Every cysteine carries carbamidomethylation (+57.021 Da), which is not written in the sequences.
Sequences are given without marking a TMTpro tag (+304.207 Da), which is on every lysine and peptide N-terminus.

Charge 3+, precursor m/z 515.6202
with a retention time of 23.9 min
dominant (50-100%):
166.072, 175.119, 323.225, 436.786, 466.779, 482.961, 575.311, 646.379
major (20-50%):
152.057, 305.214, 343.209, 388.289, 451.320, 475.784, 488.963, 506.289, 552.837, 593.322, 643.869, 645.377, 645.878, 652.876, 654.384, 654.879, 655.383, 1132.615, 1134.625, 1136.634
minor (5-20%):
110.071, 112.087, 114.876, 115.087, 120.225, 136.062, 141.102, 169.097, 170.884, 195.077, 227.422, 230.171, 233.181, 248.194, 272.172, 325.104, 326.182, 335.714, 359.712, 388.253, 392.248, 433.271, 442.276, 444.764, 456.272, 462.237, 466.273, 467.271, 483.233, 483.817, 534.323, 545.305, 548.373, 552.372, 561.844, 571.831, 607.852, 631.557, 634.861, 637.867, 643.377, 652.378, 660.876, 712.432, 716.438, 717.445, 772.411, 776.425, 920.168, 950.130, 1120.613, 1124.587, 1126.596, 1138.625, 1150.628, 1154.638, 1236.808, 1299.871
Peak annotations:
y1 +R	175.119
y3 +PA	343.209
y5^2 +PK	436.786
b1 +S	392.248
b2 +N	506.289
y3-NH3	326.182
b3-H3PO4	575.311
b5-H3PO4^2	552.837
precursor-H3PO4^3	482.961
imm(R-NH3)	112.087
intact tag	305.214
Hits:
1. SNS[Phospho]PKPAR (confidence 99%)
PTMs: phosphorylation on S3
Molecular formula: C51[13C]14H112N15[15N]4O21P
Calculated mass: 1543.8369 Da
Intensity explained: 24%
Bonds covered: 5 of 7
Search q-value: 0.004
Taxon: Homo sapiens
Residues the ladder does not order: P4-K5, P6-A7

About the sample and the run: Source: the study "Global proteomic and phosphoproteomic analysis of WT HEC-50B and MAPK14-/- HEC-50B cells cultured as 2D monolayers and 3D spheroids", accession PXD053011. The biological material was derived from Homo sapiens. Sample conditions: strain: HEC-50B; material: cells; time: 12 days culture; extract: phosphopeptides (Fe-NTA enrichment); mixed conditions: wild type and MAPK14 knockout, 2D monolayer and 3D spheroid; fraction: 4. The proteins underwent trypsin digestion. Peptides were fragmented with HCD and the spectra were recorded on Orbitrap Exploris 480.